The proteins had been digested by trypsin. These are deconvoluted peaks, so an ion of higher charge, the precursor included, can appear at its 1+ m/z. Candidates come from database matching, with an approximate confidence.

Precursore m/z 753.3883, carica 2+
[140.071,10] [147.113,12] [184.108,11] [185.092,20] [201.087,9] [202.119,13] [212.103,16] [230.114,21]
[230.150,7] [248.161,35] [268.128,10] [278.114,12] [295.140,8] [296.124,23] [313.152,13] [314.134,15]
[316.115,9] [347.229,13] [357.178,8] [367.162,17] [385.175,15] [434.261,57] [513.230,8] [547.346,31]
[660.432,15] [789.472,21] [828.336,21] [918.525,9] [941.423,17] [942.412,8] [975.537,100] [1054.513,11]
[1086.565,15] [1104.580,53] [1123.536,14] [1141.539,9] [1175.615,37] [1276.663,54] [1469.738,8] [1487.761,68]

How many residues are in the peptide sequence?
It contains 14 residues.

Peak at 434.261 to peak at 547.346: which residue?
The gap equals 113.085 and corresponds to leucine or isoleucine (L/I), which has a residue mass of 113.084.

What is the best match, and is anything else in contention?
QTTAEGEEIISVTK
Probability: 99%

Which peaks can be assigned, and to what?
| m/z | ion |
|---|---|
| 147.113 | y1 |
| 201.087 | internal AE |
| 202.119 | a2 |
| 212.103 | b2-H2O |
| 230.114 | b2 |
| 230.150 | y2-H2O |
| 248.161 | y2 |
| 313.152 | b3-H2O |
| 314.134 | b3-NH3 |
| 316.115 | internal EGE |
| 347.229 | y3 |
| 385.175 | b4-NH3 |
| 434.261 | y4 |
| 513.230 | b5-H2O |
| 547.346 | y5 |
| 660.432 | y6 |
| 789.472 | y7 |
| 828.336 | b8-H2O |
| 941.423 | b9-H2O |
| 942.412 | b9-NH3 |
| 975.537 | y9 |
| 1054.513 | b10-H2O |
| 1086.565 | y10-H2O |
| 1104.580 | y10 |
| 1141.539 | b11-H2O |
| 1175.615 | y11 |
| 1276.663 | y12 |

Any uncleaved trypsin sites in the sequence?
Missed cleavages: none.